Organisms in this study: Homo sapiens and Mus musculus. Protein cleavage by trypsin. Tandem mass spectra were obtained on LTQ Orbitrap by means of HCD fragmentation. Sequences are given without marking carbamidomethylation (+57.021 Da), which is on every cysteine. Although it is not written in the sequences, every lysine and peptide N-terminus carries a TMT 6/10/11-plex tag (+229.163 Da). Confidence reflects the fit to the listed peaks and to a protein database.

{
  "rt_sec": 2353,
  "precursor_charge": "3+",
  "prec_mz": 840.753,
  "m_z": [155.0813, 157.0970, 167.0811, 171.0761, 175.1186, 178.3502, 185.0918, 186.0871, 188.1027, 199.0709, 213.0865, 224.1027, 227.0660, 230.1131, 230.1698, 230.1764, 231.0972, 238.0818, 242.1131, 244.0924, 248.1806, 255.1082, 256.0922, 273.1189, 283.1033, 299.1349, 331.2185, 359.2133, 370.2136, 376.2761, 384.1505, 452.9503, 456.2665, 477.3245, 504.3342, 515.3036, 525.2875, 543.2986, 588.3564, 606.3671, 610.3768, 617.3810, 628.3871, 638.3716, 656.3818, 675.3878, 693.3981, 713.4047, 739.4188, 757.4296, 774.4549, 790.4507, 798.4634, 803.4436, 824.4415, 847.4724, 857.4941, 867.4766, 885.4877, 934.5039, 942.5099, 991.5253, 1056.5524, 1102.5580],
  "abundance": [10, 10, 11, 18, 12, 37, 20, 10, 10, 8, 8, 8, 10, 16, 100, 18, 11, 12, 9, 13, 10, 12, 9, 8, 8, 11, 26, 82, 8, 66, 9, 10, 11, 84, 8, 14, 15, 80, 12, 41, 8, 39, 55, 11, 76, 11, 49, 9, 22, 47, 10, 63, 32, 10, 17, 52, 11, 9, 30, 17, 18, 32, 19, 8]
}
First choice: EPSITQGNTEDQGSGPSETK
How sure: near certain, 99%
Modified residues: only the fixed ones | Monoisotopic mass: 2519.2393 Da | Explained intensity: 80% | Cleavages seen: 16 of 19 | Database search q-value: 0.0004 | Source protein: Conserved oligomeric Golgi complex subunit 2 (COG2, Q14746) | Location: 484-503 | Taxon: Homo sapiens | Order taken from the database: T9-Q12
Peak identities: 376.2761 is y1; 477.3245 is y2; 606.3671 is y3; 693.3981 is y4; 790.4507 is y5; 847.4724 is y6; 934.5039 is y7; 991.5253 is y8; 359.2133 is b1; 456.2665 is b2; 543.2986 is b3; 656.3818 is b4; 757.4296 is b5; 885.4877 is b6; 942.5099 is b7; 1056.5524 is b8; 588.3564 is y3-H2O; 675.3878 is y4-H2O; 1102.5580 is y9-NH3; 525.2875 is b3-H2O; 638.3716 is b4-H2O; 739.4188 is b5-H2O; 867.4766 is b6-H2O; 331.2185 is a1; 515.3036 is a3; 628.3871 is a4; 857.4941 is a6; 155.0813 is GP internal; 157.0970 is PS-CO internal; 167.0811 is PS-H2O internal; 185.0918 is PS internal; 186.0871 is QG internal; 213.0865 is TE-H2O internal; 224.1027 is SGP-H2O internal; 230.1131 is TQ internal; 231.0972 is TE internal; 242.1131 is SGP internal; 244.0924 is DQ internal; 255.1082 is GNT-H2O internal; 273.1189 is GNT internal; 299.1349 is GSGP internal; 230.1698 is cleaved tag